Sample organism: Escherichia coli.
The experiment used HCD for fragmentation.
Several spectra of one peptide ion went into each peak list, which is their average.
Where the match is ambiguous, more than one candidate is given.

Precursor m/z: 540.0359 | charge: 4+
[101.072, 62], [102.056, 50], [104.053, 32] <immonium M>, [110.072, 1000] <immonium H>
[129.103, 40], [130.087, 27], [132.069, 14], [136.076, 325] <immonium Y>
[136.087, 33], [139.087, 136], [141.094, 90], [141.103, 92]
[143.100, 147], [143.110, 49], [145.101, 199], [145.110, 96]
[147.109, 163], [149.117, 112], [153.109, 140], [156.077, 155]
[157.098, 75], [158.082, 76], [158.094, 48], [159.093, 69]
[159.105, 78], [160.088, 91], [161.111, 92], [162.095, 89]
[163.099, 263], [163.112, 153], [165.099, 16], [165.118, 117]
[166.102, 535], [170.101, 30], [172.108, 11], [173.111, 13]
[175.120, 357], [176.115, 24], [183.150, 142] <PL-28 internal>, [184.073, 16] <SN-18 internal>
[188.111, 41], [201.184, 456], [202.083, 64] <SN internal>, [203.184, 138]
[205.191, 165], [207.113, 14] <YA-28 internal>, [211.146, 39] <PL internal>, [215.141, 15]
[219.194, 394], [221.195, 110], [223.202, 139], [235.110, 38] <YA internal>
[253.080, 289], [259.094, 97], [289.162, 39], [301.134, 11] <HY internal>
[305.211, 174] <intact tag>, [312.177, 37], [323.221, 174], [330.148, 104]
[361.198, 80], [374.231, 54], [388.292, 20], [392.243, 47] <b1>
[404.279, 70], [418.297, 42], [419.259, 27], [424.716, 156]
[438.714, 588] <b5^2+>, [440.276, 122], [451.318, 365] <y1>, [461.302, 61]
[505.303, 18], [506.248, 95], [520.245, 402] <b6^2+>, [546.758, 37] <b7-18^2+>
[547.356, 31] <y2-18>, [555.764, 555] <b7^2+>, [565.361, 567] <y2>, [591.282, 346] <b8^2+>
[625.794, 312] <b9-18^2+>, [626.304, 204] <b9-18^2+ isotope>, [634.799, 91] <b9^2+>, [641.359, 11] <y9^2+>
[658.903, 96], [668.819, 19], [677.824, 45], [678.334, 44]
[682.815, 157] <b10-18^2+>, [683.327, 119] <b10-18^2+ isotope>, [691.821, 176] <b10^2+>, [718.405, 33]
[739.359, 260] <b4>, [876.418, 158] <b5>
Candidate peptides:
1. (itraq8)-STMDHYAASNPLNK(itraq8), probability 0.99
Elemental formula: C79[13C]14H149N25[15N]2O29S; Monoisotopic mass: 2156.1146 Da; Matched intensity: 48%; Protein's organism: Escherichia coli; Stretches of unproven order: T2-D4, P11-L12